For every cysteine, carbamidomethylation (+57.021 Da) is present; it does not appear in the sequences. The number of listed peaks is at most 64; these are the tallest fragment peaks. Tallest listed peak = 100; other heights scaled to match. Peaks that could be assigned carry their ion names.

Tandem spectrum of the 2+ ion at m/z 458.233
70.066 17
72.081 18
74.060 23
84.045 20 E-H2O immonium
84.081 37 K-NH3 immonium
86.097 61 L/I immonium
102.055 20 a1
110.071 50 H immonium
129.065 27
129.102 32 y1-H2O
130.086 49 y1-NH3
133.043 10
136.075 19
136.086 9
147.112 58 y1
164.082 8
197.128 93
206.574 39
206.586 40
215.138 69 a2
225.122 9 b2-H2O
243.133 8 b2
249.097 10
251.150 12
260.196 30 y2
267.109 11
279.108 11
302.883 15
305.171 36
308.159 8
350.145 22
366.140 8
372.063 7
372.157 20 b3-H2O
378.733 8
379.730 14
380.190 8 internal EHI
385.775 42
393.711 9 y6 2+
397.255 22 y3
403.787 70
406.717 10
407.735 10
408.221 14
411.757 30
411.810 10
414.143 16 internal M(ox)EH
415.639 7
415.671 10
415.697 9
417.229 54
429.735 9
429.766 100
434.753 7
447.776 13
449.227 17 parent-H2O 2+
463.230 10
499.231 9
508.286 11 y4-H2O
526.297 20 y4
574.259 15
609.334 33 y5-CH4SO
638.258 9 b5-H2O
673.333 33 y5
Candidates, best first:
* EIM(ox)EHIK: 99%
Modifications: oxidation on M3; Monoisotopic mass: 914.4532 Da; Intensity explained: 42%; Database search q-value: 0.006; Observed mass: 914.451 Da; Order taken from the database: none

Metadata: Sample species: Mus musculus. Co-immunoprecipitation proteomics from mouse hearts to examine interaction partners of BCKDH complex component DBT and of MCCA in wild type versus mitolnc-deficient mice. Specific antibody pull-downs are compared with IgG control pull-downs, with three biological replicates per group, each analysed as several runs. Sample details: genotype: wild type; treatment: IgG control pull-down. Enzyme: trypsin. Instrument used: Q Exactive. Fragmentation used: HCD.